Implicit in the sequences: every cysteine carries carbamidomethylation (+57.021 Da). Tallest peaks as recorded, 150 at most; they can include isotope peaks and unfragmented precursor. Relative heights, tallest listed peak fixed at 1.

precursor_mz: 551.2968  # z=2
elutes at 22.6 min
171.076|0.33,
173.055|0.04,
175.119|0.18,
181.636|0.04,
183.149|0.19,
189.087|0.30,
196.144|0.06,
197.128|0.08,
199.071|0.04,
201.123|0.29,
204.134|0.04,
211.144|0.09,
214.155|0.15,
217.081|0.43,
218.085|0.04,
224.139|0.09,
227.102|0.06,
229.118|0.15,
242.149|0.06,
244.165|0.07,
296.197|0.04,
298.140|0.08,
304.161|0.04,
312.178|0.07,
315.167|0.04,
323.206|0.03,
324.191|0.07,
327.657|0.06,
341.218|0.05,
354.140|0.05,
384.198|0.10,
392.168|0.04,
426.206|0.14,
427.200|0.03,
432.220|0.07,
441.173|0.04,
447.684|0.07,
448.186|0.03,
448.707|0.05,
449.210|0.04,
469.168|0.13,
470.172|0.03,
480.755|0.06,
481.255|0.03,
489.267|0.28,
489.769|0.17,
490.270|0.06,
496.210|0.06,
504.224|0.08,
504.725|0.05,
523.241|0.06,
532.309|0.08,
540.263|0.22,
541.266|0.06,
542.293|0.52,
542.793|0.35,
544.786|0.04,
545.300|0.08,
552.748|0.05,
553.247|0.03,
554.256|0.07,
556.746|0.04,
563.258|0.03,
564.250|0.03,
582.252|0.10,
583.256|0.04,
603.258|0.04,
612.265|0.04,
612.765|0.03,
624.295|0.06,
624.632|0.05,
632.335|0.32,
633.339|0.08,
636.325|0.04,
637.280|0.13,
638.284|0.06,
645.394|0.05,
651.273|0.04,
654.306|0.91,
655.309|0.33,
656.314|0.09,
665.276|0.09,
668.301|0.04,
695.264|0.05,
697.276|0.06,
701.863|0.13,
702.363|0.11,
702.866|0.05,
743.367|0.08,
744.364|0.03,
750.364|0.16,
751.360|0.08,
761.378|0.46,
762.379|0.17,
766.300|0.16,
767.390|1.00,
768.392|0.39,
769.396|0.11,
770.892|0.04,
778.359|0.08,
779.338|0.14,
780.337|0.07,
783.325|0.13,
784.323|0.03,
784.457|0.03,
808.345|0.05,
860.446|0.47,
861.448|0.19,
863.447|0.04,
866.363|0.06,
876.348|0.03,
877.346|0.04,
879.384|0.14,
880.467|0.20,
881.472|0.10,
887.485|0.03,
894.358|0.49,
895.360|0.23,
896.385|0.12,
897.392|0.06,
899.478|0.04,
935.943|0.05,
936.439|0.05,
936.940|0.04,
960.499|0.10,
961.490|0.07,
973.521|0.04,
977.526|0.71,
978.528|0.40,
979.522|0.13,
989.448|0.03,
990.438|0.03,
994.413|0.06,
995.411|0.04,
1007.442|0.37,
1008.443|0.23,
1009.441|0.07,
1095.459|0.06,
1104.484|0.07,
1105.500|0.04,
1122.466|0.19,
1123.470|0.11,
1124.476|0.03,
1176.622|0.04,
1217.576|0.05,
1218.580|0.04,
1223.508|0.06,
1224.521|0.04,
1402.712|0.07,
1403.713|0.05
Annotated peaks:
175.119,y1 +R
304.161,y2 +E
432.220,y3 +Q
545.300,y4 +L
632.335,y5 +S
761.378,y6 +E
860.446,y7 +V
973.521,y8 +L
242.149,b2 +QL
341.218,b3 +V
743.367,y6-H2O
224.139,b2-H2O
323.206,b3-H2O
324.191,b3-NH3
540.263,b5-NH3
214.155,a2
542.293,parent-H2O^2
541.266,b5-NH3+i
542.793,parent-H2O^2+i
633.339,y5+i
744.364,y6-H2O+i
762.379,y6+i
861.448,y7+i
Proposed sequence: QLVESLQER
Confidence in the match: confident, 99%
Mods: none; Elemental formula: C46H80N14O17; Theoretical neutral mass: 1100.5826 Da; Mass error: -3.2 ppm; Backbone bonds with an ion: 8 of 8; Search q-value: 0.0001; Source protein: Ectonucleotide pyrophosphatase/phosphodiesterase 1 (NPP1, P25353); Position in protein: 394-402; Protein's organism: Saccharomyces cerevisiae; Stretches of unproven order: none

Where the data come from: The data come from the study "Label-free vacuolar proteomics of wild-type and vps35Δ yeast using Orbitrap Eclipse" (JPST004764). Sample organism: Saccharomyces cerevisiae. Sample details: strain: BY4741; material: isolated vacuoles; genotype: vps35 deletion; time: stationary phase. The digestion used trypsin. MS instrument: Orbitrap Eclipse | fragmentation: HCD.